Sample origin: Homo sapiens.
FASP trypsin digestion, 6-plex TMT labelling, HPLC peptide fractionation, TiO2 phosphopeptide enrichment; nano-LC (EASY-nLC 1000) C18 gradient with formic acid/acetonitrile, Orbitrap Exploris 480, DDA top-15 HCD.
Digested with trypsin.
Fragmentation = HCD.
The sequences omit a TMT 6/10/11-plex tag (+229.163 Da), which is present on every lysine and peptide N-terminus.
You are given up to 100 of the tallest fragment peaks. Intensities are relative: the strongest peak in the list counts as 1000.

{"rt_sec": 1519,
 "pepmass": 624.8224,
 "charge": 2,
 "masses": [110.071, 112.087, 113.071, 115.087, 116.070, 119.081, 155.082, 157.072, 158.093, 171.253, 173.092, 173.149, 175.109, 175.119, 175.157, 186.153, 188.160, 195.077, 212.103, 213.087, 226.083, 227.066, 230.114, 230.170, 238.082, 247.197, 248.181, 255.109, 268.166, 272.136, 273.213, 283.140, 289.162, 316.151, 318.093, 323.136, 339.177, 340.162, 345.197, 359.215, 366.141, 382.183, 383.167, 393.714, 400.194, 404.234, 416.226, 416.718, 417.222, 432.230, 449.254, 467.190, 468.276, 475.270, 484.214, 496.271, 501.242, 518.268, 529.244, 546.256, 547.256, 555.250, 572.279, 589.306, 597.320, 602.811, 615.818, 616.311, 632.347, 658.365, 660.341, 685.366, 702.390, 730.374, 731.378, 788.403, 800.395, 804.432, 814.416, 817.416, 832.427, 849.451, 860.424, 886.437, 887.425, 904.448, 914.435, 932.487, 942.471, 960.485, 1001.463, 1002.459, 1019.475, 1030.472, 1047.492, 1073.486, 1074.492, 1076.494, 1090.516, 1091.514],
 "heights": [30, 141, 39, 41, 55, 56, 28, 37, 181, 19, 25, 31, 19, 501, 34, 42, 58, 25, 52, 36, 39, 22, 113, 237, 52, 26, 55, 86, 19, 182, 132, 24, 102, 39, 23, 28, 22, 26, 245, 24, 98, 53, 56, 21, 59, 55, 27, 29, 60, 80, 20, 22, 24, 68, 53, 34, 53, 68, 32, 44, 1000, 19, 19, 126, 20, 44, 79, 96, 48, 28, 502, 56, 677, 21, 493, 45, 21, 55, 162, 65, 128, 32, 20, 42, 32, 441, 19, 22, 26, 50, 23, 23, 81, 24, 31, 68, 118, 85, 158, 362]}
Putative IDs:
1. DSDLATQNR (confidence 99%)
Modified residues: only the fixed ones
Matched intensity: 69%
Backbone bonds with an ion: 8 of 8
From protein: Sister chromatid cohesion protein PDS5 homolog A (PDS5A, Q29RF7)
Species: Homo sapiens
Residues the ladder does not order: none
What each peak is: 112.087 is immonium R-NH3, 155.082 is int(AT-H2O), 158.093 is y1-NH3, 173.092 is int(AT), 175.119 is y1, 212.103 is int(TQ-H2O), 230.114 is int(TQ), 230.170 is tag ion, 272.136 is y2-NH3, 289.162 is y2, 316.151 is int(SDL), 345.197 is b1, 400.194 is y3-NH3, 404.234 is a2, 417.222 is y3, 432.230 is b2, 501.242 is y4-NH3, 518.268 is y4, 529.244 is b3-H2O, 547.256 is b3, 572.279 is y5-NH3, 589.306 is y5, 615.818 is p-H2O++, 616.311 is p-NH3++, 632.347 is a4, 660.341 is b4, 685.366 is y6-NH3, 702.390 is y6, 731.378 is b5, 800.395 is y7-NH3, 804.432 is a6, 814.416 is b6-H2O, 817.416 is y7, 832.427 is b6, 886.437 is y8-H2O, 887.425 is y8-NH3, 904.448 is y8, 932.487 is a7, 942.471 is b7-H2O, 960.485 is b7